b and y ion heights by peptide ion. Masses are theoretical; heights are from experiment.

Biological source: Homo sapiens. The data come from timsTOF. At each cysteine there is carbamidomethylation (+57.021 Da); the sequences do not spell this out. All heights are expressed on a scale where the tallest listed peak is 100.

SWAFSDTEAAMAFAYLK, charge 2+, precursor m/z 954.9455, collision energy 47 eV
<peaks>
mz=260.197 intensity=17 id=y2
mz=274.119 intensity=85 id=b2
mz=345.156 intensity=52 id=b3
mz=423.260 intensity=100 id=y3
mz=492.224 intensity=21 id=b4
mz=494.297 intensity=66 id=y4
mz=579.256 intensity=23 id=b5
mz=641.366 intensity=16 id=y5
mz=694.283 intensity=39 id=b6
mz=712.403 intensity=40 id=y6
mz=795.331 intensity=48 id=b7
mz=843.443 intensity=15 id=y7
mz=914.480 intensity=18 id=y8
mz=924.373 intensity=26 id=b8
mz=985.518 intensity=25 id=y9
mz=995.411 intensity=28 id=b9
mz=1114.560 intensity=22 id=y10
mz=1215.608 intensity=19 id=y11
mz=1330.635 intensity=15 id=y12
mz=1417.667 intensity=32 id=y13
mz=1564.735 intensity=29 id=y14
</peaks>

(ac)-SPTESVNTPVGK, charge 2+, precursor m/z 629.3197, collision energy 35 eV
<peaks>
mz=400.255 intensity=80 id=y4
mz=615.346 intensity=100 id=y6
mz=643.293 intensity=44 id=b6
mz=714.414 intensity=53 id=y7
mz=801.446 intensity=34 id=y8
mz=930.489 intensity=30 id=y9
mz=1031.537 intensity=20 id=y10
mz=1054.505 intensity=52 id=b10
mz=1111.527 intensity=40 id=b11
mz=1128.589 intensity=34 id=y11
</peaks>

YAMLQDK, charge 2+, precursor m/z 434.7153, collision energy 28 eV
<peaks>
mz=262.140 intensity=60 id=y2
mz=390.198 intensity=59 id=y3
mz=503.282 intensity=62 id=y4
mz=634.323 intensity=59 id=y5
mz=705.360 intensity=100 id=y6
</peaks>

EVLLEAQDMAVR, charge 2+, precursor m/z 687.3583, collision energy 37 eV
<peaks>
mz=229.118 intensity=45 id=b2
mz=274.187 intensity=16 id=y2
mz=342.202 intensity=100 id=b3
mz=345.224 intensity=39 id=y3
mz=455.286 intensity=26 id=b4
mz=476.265 intensity=84 id=y4
mz=584.329 intensity=60 id=b5
mz=591.292 intensity=55 id=y5
mz=655.366 intensity=19 id=b6
mz=719.350 intensity=90 id=y6
mz=783.425 intensity=18 id=b7
mz=790.388 intensity=92 id=y7
mz=898.452 intensity=26 id=b8
mz=919.430 intensity=93 id=y8
mz=1032.514 intensity=77 id=y9
mz=1145.598 intensity=32 id=y10
mz=1244.667 intensity=18 id=y11
</peaks>

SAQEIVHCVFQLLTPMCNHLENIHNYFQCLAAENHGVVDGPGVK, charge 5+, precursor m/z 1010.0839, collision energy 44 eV
<peaks>
mz=457.277 intensity=33 id=y5
mz=650.311 intensity=100 id=b11^2
mz=675.344 intensity=19 id=y14^2
mz=706.853 intensity=63 id=b12^2
mz=813.919 intensity=63 id=b14^2
mz=827.462 intensity=35 id=y9
mz=1171.556 intensity=37 id=b10
mz=1299.615 intensity=18 id=b11
</peaks>

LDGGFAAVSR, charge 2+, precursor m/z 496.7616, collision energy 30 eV
<peaks>
mz=262.151 intensity=56 id=y2
mz=361.219 intensity=100 id=y3
mz=432.257 intensity=46 id=y4
mz=490.230 intensity=25 id=b5
mz=503.294 intensity=34 id=y5
mz=650.362 intensity=51 id=y6
mz=707.383 intensity=51 id=y7
mz=764.405 intensity=79 id=y8
mz=879.432 intensity=76 id=y9
</peaks>

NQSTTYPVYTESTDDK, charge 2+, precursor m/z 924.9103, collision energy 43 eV
<peaks>
mz=330.141 intensity=100 id=b3
mz=431.188 intensity=97 id=b4
mz=478.214 intensity=71 id=y4
mz=565.246 intensity=91 id=y5
mz=694.289 intensity=91 id=y6
mz=695.299 intensity=86 id=b6
mz=795.337 intensity=85 id=y7
mz=958.400 intensity=73 id=y8
mz=1154.521 intensity=92 id=y10
mz=1155.532 intensity=60 id=b10
mz=1317.584 intensity=23 id=y11
mz=1606.712 intensity=27 id=y14
</peaks>

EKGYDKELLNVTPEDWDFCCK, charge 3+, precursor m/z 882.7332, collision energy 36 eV
<peaks>
mz=258.145 intensity=33 id=b2
mz=307.143 intensity=33 id=y2
mz=467.174 intensity=24 id=y3
mz=478.230 intensity=28 id=b4
mz=482.243 intensity=50 id=b8^2
mz=580.213 intensity=39 id=y8^2
mz=593.257 intensity=19 id=b5
mz=595.806 intensity=34 id=b10^2
mz=614.242 intensity=23 id=y4
mz=628.739 intensity=42 id=y9^2
mz=645.340 intensity=49 id=b11^2
mz=679.263 intensity=36 id=y10^2
mz=695.864 intensity=100 id=b12^2
mz=729.269 intensity=50 id=y5
mz=808.912 intensity=21 id=b14^2
mz=850.394 intensity=47 id=b7
mz=866.425 intensity=37 id=b15^2
mz=915.349 intensity=30 id=y6
mz=963.478 intensity=5 id=b8
mz=1030.376 intensity=23 id=y7
mz=1076.562 intensity=23 id=b9
mz=1195.027 intensity=17 id=y19^2
mz=1256.471 intensity=27 id=y9
mz=1357.519 intensity=14 id=y10
mz=1390.721 intensity=10 id=b12
mz=1456.587 intensity=18 id=y11
</peaks>

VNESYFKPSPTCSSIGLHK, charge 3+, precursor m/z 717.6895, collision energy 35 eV
<peaks>
mz=284.172 intensity=29 id=y2
mz=343.161 intensity=45 id=b3
mz=397.256 intensity=100 id=y3
mz=454.277 intensity=55 id=y4
mz=550.282 intensity=74 id=y10^2
mz=567.361 intensity=45 id=y5
mz=593.257 intensity=72 id=b5
mz=642.324 intensity=76 id=y12^2
mz=654.393 intensity=30 id=y6
mz=706.372 intensity=48 id=y13^2
mz=741.425 intensity=35 id=y7
mz=779.906 intensity=57 id=y14^2
mz=861.438 intensity=45 id=y15^2
mz=901.456 intensity=49 id=y8
mz=904.954 intensity=61 id=y16^2
mz=969.475 intensity=83 id=y17^2
mz=1002.504 intensity=7 id=y9
mz=1026.496 intensity=38 id=y18^2
mz=1052.505 intensity=40 id=b9
mz=1283.641 intensity=19 id=y12
</peaks>

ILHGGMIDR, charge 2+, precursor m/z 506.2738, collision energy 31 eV
<peaks>
mz=290.146 intensity=28 id=y2
mz=364.234 intensity=19 id=b3
mz=403.230 intensity=18 id=y3
mz=421.256 intensity=22 id=b4
mz=591.292 intensity=16 id=y5
mz=609.318 intensity=21 id=b6
mz=648.313 intensity=100 id=y6
mz=722.402 intensity=11 id=b7
mz=785.372 intensity=41 id=y7
mz=837.429 intensity=18 id=b8
mz=898.456 intensity=36 id=y8
</peaks>

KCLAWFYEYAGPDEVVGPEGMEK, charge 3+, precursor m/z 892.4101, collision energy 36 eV
<peaks>
mz=473.254 intensity=60 id=b4
mz=643.800 intensity=76 id=y12^2
mz=659.333 intensity=23 id=b5
mz=666.808 intensity=46 id=b10^2
mz=672.311 intensity=100 id=y13^2
mz=690.313 intensity=65 id=y6
mz=747.334 intensity=51 id=y7
mz=801.358 intensity=100 id=b13^2
mz=806.402 intensity=21 id=b6
mz=846.403 intensity=42 id=y8
mz=865.880 intensity=72 id=b14^2
mz=945.471 intensity=32 id=y9
mz=969.465 intensity=47 id=b7
mz=1098.508 intensity=41 id=b8
mz=1189.541 intensity=33 id=y11
mz=1261.571 intensity=9 id=b9
mz=1389.630 intensity=61 id=b11
</peaks>